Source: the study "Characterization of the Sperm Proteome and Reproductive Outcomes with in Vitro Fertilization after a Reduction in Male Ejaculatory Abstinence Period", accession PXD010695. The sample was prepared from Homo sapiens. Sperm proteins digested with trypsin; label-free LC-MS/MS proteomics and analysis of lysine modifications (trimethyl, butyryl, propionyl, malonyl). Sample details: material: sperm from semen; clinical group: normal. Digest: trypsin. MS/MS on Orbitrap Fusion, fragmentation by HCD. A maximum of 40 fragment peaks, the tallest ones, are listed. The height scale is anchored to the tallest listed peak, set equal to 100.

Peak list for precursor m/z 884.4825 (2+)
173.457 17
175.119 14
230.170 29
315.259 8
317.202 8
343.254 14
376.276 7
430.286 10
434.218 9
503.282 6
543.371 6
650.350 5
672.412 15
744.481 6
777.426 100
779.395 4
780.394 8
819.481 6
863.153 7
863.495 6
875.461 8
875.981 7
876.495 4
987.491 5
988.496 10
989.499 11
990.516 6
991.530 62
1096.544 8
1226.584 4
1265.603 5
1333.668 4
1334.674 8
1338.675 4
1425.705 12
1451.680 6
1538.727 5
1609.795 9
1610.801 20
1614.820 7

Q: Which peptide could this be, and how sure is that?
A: {"(tmt)-LSLEFGDPASSLFR": 0.99}

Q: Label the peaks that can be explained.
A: 175.119 y1+ | 777.426 y7+ | 1096.544 y10+ | 1338.675 y12+ | 1425.705 y13+ | 343.254 b1+ | 430.286 b2+ | 543.371 b3+ | 672.412 b4+ | 819.481 b5+ | 876.495 b6+ | 991.530 b7+ | 315.259 a1+ | 230.170 intact tag
Further peaks fit a co-eluting peptide: (tmt)-SWFEPLVEDMQR/2 at m/z 883.44, with 434.218 y3+ | 503.282 b2+ | 650.350 b3+ | 779.395 b4+ | 987.491 y8+